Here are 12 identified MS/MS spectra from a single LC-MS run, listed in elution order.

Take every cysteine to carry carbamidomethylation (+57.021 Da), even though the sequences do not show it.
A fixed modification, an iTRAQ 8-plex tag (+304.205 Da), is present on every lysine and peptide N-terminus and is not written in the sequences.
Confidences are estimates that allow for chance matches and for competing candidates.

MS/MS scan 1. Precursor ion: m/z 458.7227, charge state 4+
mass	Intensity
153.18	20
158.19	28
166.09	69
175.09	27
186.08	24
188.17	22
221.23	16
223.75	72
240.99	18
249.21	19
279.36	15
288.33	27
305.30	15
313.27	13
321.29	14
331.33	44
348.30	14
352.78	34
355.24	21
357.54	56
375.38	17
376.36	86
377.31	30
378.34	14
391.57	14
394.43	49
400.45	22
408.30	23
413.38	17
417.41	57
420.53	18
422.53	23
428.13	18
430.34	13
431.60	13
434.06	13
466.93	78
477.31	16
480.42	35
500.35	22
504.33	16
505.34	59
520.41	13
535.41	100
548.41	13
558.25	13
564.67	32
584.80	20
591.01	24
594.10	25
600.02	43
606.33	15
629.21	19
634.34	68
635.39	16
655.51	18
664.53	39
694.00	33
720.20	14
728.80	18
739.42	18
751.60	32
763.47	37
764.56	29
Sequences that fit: {"AEEEHVEEEDRR": "99%"}
PTMs: only the fixed ones
Molecular formula: C67[13C]7H118N23[15N]O30
Theoretical neutral mass: 1830.8651 Da
Cleavages seen: 10 of 11
Measured neutral mass: 1830.862 Da
Labelled peaks: {"158.19": "y1-NH3+", "175.09": "y1+", "223.75": "y3++", "313.27": "y2-H2O+", "331.33": "y2+", "348.30": "a1+", "352.78": "y5++", "357.54": "y8+++", "376.36": "b1+", "377.31": "b1+ isotope", "417.41": "y6++", "466.93": "y7++", "477.31": "a2+", "500.35": "b6++", "505.34": "b2+", "535.41": "y8++", "564.67": "b7++", "600.02": "y9++", "606.33": "a3+", "634.34": "b3+", "635.39": "b3+ isotope", "664.53": "y10++", "694.00": "b9++", "728.80": "y11++", "751.60": "b10++", "763.47": "b4+"}

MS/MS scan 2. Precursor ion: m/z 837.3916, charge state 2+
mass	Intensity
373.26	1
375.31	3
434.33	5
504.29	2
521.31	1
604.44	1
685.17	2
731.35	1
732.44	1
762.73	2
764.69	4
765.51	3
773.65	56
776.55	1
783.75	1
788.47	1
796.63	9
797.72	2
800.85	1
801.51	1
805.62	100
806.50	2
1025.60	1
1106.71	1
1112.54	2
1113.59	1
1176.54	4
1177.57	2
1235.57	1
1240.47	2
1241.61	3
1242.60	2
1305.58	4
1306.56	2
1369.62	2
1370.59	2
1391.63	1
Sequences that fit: {"ESM[+15.9949]QM[+15.9949]QVEAER": "90%"}
PTMs: oxidation on M3 and oxidation on M5
Molecular formula: C59[13C]7H112N19[15N]O26S2
Theoretical neutral mass: 1672.7703 Da
Cleavages seen: 3 of 10
Measured neutral mass: 1672.769 Da
Labelled peaks: {"375.31": "y3+", "434.33": "b1+", "796.63": "b4+", "797.72": "b4+ isotope"}

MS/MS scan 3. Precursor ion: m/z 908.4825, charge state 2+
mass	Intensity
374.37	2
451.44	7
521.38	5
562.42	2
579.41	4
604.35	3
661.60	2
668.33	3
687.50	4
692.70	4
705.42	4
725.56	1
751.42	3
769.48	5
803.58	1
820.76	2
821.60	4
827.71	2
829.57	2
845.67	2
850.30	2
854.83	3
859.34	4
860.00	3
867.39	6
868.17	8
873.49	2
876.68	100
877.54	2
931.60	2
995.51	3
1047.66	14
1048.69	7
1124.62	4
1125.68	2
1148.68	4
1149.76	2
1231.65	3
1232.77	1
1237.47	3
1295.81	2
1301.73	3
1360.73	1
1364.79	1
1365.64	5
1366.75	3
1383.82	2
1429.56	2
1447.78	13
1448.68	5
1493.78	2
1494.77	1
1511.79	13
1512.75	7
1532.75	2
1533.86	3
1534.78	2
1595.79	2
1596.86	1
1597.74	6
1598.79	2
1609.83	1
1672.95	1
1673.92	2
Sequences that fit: {"SEM[+15.9949]TPEELQK": "99%"}
PTMs: oxidation on M3
Molecular formula: C63[13C]14H130N18[15N]2O27S
Theoretical neutral mass: 1814.9545 Da
Cleavages seen: 7 of 9
Measured neutral mass: 1814.950 Da
Labelled peaks: {"451.44": "y1+", "521.38": "b2+", "579.41": "y2+", "668.33": "b3+", "692.70": "y3+", "751.42": "b4-H2O+", "769.48": "b4+", "821.60": "y4+", "995.51": "b6+", "1047.66": "y6+", "1048.69": "y6+ isotope", "1124.62": "b7+", "1125.68": "b7+ isotope", "1148.68": "y7+", "1149.76": "y7+ isotope", "1295.81": "y8+", "1365.64": "b9+", "1366.75": "b9+ isotope"}

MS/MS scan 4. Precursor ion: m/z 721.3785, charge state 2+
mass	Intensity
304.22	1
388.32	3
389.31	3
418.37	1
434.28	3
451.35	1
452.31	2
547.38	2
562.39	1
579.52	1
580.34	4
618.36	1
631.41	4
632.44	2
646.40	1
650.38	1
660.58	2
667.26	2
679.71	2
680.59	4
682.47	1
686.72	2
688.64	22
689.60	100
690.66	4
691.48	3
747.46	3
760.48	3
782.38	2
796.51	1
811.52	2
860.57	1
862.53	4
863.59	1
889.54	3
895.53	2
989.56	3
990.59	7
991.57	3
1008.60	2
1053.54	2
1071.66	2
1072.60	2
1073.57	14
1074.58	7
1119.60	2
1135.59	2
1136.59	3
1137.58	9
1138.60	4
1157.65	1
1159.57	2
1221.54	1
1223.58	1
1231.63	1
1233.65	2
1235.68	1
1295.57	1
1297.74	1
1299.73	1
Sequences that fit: {"M[+15.9949]TEELETLR": "90%"}
PTMs: oxidation on M1
Molecular formula: C53[13C]7H104N15[15N]O22S
Theoretical neutral mass: 1440.7437 Da
Cleavages seen: 5 of 8
Measured neutral mass: 1440.742 Da
Labelled peaks: {"389.31": "y3+", "452.31": "b1+", "631.41": "y5+", "632.44": "y5+ isotope", "760.48": "y6+", "889.54": "y7+", "990.59": "y8+", "991.57": "y8+ isotope", "1053.54": "b6+", "1136.59": "b7-H2O+", "1137.58": "b7-NH3+", "1138.60": "b7-NH3+ isotope"}

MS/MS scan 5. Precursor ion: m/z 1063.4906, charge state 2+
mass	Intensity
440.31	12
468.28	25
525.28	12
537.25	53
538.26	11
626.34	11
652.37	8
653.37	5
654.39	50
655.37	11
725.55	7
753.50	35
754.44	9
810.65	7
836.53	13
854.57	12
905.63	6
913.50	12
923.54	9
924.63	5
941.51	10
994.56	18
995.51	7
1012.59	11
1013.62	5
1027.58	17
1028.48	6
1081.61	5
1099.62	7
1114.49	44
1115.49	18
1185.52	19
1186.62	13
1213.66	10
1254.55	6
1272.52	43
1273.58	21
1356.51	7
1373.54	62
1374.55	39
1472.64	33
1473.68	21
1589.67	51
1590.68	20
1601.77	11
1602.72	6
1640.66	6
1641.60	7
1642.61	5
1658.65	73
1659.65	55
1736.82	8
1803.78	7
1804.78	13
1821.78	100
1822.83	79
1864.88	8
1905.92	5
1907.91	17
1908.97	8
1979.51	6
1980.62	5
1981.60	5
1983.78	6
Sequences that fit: {"YGEVTSASNCTDFQSR": "99%"}
PTMs: only the fixed ones
Molecular formula: C81[13C]7H136N25[15N]O33S
Theoretical neutral mass: 2124.9689 Da
Cleavages seen: 13 of 15
Measured neutral mass: 2124.967 Da
Labelled peaks: {"440.31": "a1+", "468.28": "b1+", "525.28": "b2+", "537.25": "y4+", "538.26": "y4+ isotope", "626.34": "a3+", "652.37": "y5+", "654.39": "b3+", "655.37": "b3+ isotope", "725.55": "a4+", "753.50": "b4+ or y6+", "836.53": "b5-H2O+", "854.57": "b5+", "913.50": "a6+ or y7+", "923.54": "b6-H2O+", "924.63": "b6-H2O+ isotope", "941.51": "b6+", "994.56": "b7-H2O+", "1012.59": "b7+", "1013.62": "b7+ isotope", "1027.58": "y8+", "1028.48": "y8+ isotope", "1081.61": "b8-H2O+", "1099.62": "b8+", "1114.49": "y9+", "1115.49": "y9+ isotope", "1185.52": "y10+", "1186.62": "y10+ isotope", "1213.66": "b9+", "1254.55": "y11-H2O+", "1272.52": "y11+", "1273.58": "y11+ isotope", "1373.54": "y12+", "1374.55": "y12+ isotope", "1472.64": "y13+", "1473.68": "y13+ isotope", "1589.67": "b12+", "1590.68": "b12+ isotope", "1601.77": "y14+", "1602.72": "y14+ isotope", "1640.66": "y15-H2O+", "1658.65": "y15+", "1659.65": "y15+ isotope", "1736.82": "b13+", "1864.88": "b14+"}

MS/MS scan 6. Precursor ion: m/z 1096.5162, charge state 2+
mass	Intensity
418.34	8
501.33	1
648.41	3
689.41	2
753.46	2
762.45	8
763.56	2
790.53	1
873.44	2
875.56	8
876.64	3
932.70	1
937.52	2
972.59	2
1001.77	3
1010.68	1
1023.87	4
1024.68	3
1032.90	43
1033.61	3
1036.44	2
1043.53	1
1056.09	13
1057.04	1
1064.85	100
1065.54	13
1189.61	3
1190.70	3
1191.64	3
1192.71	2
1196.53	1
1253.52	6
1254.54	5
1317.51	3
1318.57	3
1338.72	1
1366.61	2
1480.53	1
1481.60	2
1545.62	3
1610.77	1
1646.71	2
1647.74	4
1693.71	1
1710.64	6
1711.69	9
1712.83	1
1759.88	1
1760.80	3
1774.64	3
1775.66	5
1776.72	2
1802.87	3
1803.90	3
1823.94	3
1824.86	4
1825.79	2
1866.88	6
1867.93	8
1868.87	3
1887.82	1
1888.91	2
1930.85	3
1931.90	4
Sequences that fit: {"ITENIGCVM[+15.9949]TGM[+15.9949]TADSR": "90%"}
PTMs: oxidation on M9 and oxidation on M12
Molecular formula: C80[13C]7H150N25[15N]O33S3
Theoretical neutral mass: 2191.0226 Da
Cleavages seen: 7 of 16
Measured neutral mass: 2191.018 Da
Labelled peaks: {"418.34": "b1+", "501.33": "b2-H2O+", "648.41": "b3+", "762.45": "b4+", "763.56": "b4+ isotope", "875.56": "b5+", "876.64": "b5+ isotope", "1191.64": "b8+", "1192.71": "b8+ isotope", "1317.51": "y12+", "1318.57": "y12+ isotope", "1338.72": "b9+", "1774.64": "y16+", "1930.85": "b15+", "1931.90": "b15+ isotope"}

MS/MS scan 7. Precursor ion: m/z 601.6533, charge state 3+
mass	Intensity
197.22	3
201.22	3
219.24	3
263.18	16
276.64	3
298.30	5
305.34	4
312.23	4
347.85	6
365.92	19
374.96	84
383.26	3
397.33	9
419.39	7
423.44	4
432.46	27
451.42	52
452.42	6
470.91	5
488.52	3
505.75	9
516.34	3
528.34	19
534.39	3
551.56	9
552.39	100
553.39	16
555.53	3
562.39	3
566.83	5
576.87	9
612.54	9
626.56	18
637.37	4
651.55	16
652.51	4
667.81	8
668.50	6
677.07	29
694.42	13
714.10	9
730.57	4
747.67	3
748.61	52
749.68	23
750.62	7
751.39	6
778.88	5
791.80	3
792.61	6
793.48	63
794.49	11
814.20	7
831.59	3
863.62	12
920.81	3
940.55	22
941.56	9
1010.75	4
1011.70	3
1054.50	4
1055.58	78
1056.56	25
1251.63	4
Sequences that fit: {"NCDVFDPVTK": "99%"}
PTMs: only the fixed ones
Molecular formula: C65[13C]14H127N19[15N]2O24S
Theoretical neutral mass: 1801.9494 Da
Cleavages seen: 8 of 9
Measured neutral mass: 1801.938 Da
Labelled peaks: {"374.96": "y4++", "397.33": "b4++", "419.39": "b1+", "423.44": "y5-H2O++", "432.46": "y5++", "451.42": "y1+", "452.42": "y1+ isotope", "470.91": "b5++", "505.75": "y6++", "528.34": "b6++", "534.39": "y2-H2O+", "552.39": "y2+", "553.39": "y2+ isotope", "555.53": "y7++", "562.39": "b2-NH3+", "576.87": "b7++", "626.56": "b8++", "651.55": "y3+", "652.51": "y3+ isotope", "677.07": "b9++", "694.42": "b3+", "730.57": "y4-H2O+", "748.61": "y4+", "749.68": "y4+ isotope", "793.48": "b4+", "794.49": "b4+ isotope", "863.62": "y5+", "940.55": "b5+", "941.56": "b5+ isotope", "1010.75": "y6+", "1011.70": "y6+ isotope", "1055.58": "b6+", "1056.56": "b6+ isotope", "1251.63": "b8+"}

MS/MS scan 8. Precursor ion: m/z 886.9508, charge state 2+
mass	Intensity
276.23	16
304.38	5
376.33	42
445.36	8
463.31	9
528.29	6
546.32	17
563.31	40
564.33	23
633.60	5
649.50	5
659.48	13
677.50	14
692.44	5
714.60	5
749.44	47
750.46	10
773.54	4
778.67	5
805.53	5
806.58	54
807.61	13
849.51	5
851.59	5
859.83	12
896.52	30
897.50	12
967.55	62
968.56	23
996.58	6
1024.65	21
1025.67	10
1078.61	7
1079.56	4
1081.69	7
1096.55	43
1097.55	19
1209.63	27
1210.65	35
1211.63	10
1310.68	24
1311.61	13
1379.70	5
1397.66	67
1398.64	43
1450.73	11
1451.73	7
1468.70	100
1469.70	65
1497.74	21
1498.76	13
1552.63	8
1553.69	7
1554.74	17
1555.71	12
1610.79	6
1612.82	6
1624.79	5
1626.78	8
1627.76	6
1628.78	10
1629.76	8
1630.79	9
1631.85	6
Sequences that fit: {"ASTLEAFGESAETR": "99%"}
PTMs: only the fixed ones
Molecular formula: C68[13C]7H121N20[15N]O28
Theoretical neutral mass: 1771.8895 Da
Cleavages seen: 10 of 13
Measured neutral mass: 1771.887 Da
Labelled peaks: {"276.23": "y2+", "376.33": "b1+", "445.36": "b2-H2O+", "463.31": "b2+", "546.32": "y5-NH3+ or b3-H2O+", "563.31": "y5+", "649.50": "a4+", "659.48": "b4-H2O+", "677.50": "b4+", "692.44": "y6+", "749.44": "y7+", "750.46": "y7+ isotope", "778.67": "a5+", "806.58": "b5+", "807.61": "b5+ isotope", "849.51": "a6+", "896.52": "y8+", "897.50": "y8+ isotope", "967.55": "y9+", "968.56": "y9+ isotope", "996.58": "a7+", "1024.65": "b7+", "1025.67": "b7+ isotope", "1078.61": "y10-H2O+", "1081.69": "b8+", "1096.55": "y10+", "1097.55": "y10+ isotope", "1209.63": "y11+", "1210.65": "b9+", "1211.63": "b9+ isotope", "1310.68": "y12+", "1311.61": "y12+ isotope", "1379.70": "y13-H2O+", "1397.66": "y13+", "1398.64": "y13+ isotope", "1497.74": "b12+", "1498.76": "b12+ isotope"}

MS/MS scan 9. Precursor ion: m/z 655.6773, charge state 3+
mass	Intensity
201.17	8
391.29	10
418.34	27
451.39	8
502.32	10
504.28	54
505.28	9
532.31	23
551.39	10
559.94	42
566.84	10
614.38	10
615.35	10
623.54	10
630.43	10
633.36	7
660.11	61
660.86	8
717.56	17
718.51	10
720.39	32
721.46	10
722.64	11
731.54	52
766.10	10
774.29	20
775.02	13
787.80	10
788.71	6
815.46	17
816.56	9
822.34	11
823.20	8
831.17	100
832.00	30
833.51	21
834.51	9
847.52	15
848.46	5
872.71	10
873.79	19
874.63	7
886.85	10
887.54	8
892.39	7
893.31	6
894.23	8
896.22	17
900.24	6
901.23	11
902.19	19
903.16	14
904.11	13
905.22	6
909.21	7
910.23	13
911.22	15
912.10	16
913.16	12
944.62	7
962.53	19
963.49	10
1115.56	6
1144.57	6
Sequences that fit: {"LNDAERELSEISER": "99%"}
PTMs: only the fixed ones
Molecular formula: C74[13C]7H137N24[15N]O31
Theoretical neutral mass: 1964.0118 Da
Cleavages seen: 12 of 13
Measured neutral mass: 1964.010 Da
Labelled peaks: {"391.29": "y3+", "418.34": "b1+", "502.32": "b6++", "504.28": "y4+", "505.28": "y4+ isotope", "532.31": "b2+", "559.94": "y9++", "566.84": "b7++", "614.38": "b8-H2O++", "615.35": "y5-H2O+ or y10-H2O++", "623.54": "b8++", "630.43": "b3-NH3+", "633.36": "y5+", "660.11": "y11++", "717.56": "y12++", "720.39": "y6+", "721.46": "y6+ isotope", "722.64": "b10-H2O++", "731.54": "b10++", "774.29": "y13++", "815.46": "y7-H2O+", "816.56": "y7-H2O+ isotope", "831.17": "b12++", "833.51": "y7+", "834.51": "y7+ isotope", "847.52": "b5+", "848.46": "b5+ isotope", "896.22": "b13++", "962.53": "y8+", "963.49": "y8+ isotope", "1115.56": "b7-NH3+"}

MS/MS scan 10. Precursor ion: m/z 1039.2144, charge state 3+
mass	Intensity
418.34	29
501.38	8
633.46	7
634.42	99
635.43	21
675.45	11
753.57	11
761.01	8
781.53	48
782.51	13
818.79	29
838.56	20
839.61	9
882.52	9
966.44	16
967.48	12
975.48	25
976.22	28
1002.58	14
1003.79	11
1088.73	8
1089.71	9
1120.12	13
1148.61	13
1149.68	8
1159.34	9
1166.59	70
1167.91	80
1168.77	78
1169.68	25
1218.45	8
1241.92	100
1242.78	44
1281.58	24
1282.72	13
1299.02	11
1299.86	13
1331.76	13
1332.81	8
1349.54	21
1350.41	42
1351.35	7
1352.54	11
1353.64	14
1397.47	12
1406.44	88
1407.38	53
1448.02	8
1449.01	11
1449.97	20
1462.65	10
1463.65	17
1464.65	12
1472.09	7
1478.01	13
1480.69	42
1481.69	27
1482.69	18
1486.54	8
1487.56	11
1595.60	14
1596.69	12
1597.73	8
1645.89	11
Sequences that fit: {"LTDFPPIKDQADEAQYCQLVR": "99%"}
PTMs: only the fixed ones
Molecular formula: C124[13C]14H219N35[15N]2O42S
Theoretical neutral mass: 3114.6269 Da
Cleavages seen: 12 of 20
Measured neutral mass: 3114.621 Da
Labelled peaks: {"418.34": "b1+", "501.38": "b2-H2O+", "634.42": "b3+", "635.43": "b3+ isotope", "675.45": "y5+", "761.01": "b8++", "781.53": "b4+", "782.51": "b4+ isotope", "818.79": "b9++", "838.56": "y6+", "839.61": "y6+ isotope", "882.52": "b10++", "966.44": "y7+", "967.48": "y7+ isotope", "975.48": "b6+ or b12++", "1088.73": "b7+", "1148.61": "y9-H2O+", "1149.68": "y9-H2O+ isotope", "1159.34": "y17-H2O++", "1166.59": "y9+", "1167.91": "y17++", "1241.92": "y18++", "1281.58": "y10+", "1282.72": "y10+ isotope", "1352.54": "y11+", "1463.65": "y12-NH3+", "1464.65": "y12-NH3+ isotope", "1480.69": "y12+", "1481.69": "y12+ isotope", "1595.60": "y13+", "1596.69": "y13+ isotope"}

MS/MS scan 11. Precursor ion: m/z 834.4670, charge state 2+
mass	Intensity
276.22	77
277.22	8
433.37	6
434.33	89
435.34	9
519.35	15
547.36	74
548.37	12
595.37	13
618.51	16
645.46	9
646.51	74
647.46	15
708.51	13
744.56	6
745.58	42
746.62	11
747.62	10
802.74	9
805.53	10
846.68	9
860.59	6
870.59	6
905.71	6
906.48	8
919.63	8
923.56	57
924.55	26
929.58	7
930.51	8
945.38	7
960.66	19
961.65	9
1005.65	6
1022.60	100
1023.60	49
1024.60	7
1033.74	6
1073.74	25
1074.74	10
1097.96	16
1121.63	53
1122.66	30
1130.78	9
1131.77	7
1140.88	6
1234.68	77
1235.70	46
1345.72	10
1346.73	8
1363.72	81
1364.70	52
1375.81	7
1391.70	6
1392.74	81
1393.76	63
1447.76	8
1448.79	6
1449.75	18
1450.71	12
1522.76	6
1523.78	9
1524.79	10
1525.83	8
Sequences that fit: {"ELVVTNLGFDTR": "99%"}
PTMs: only the fixed ones
Molecular formula: C67[13C]7H122N19[15N]O23
Theoretical neutral mass: 1666.9197 Da
Cleavages seen: 9 of 11
Measured neutral mass: 1666.919 Da
Labelled peaks: {"276.22": "y2+", "434.33": "b1+", "435.34": "b1+ isotope", "519.35": "a2+", "547.36": "b2+", "548.37": "b2+ isotope", "595.37": "y5+", "618.51": "a3+", "646.51": "b3+", "647.46": "b3+ isotope", "708.51": "y6+", "745.58": "b4+", "746.62": "b4+ isotope", "805.53": "y7-NH3+", "846.68": "b5+", "906.48": "y8-NH3+", "923.56": "y8+", "924.55": "y8+ isotope", "960.66": "b6+", "961.65": "b6+ isotope", "1005.65": "y9-NH3+", "1022.60": "y9+", "1023.60": "y9+ isotope", "1073.74": "b7+", "1074.74": "b7+ isotope", "1121.63": "y10+", "1122.66": "y10+ isotope", "1130.78": "b8+", "1131.77": "b8+ isotope", "1234.68": "y11+", "1235.70": "y11+ isotope", "1375.81": "b10-NH3+", "1392.74": "b10+", "1393.76": "b10+ isotope"}

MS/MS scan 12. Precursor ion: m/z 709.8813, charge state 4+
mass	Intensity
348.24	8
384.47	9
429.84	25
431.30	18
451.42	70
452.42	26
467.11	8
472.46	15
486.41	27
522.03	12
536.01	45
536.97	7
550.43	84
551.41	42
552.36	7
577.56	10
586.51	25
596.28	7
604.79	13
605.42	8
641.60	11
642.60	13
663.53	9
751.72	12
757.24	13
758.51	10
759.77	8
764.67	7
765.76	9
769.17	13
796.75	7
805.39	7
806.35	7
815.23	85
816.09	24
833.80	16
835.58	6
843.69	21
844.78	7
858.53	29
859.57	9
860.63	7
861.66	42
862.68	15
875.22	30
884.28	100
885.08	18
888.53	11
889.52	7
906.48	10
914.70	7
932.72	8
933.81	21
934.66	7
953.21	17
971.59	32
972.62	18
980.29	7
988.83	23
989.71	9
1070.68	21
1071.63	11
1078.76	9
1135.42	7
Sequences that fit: {"FVCM[+15.9949]LVTEDNVFEAPTLVK": "99%"}
PTMs: oxidation on M4
Molecular formula: C114[13C]14H206N28[15N]2O37S2
Theoretical neutral mass: 2835.5012 Da
Cleavages seen: 14 of 18
Measured neutral mass: 2835.496 Da
Labelled peaks: {"451.42": "y1+", "467.11": "y6++", "536.01": "b6++", "550.43": "y2+", "663.53": "y3+", "764.67": "y4+", "765.76": "b10++", "769.17": "y11++", "815.23": "b11++", "833.80": "y12++", "843.69": "y5-H2O+", "844.78": "y5-H2O+ isotope", "858.53": "b4+", "859.57": "b4+ isotope", "861.66": "y5+", "862.68": "y5+ isotope", "875.22": "y13-H2O++", "884.28": "y13++", "888.53": "b12++", "914.70": "y6-H2O+", "932.72": "y6+", "933.81": "y14++", "953.21": "b13++", "971.59": "b5+", "972.62": "b5+ isotope", "988.83": "b14++", "1070.68": "b6+", "1071.63": "b6+ isotope", "1078.76": "b16-H2O++"}

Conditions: Organism of origin: Rattus rattus. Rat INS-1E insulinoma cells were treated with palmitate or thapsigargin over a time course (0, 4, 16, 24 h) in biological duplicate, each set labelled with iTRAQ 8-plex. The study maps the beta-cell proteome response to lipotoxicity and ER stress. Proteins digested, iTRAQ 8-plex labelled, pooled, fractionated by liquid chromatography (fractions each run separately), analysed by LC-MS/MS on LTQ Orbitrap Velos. Recorded for this sample: material: INS-1E insulinoma cells; strain: INS-1E. The digesting enzyme was trypsin. MS2 spectra: CID, acquired on LTQ Orbitrap Velos. Fragment m/z values are accurate only to about 0.5.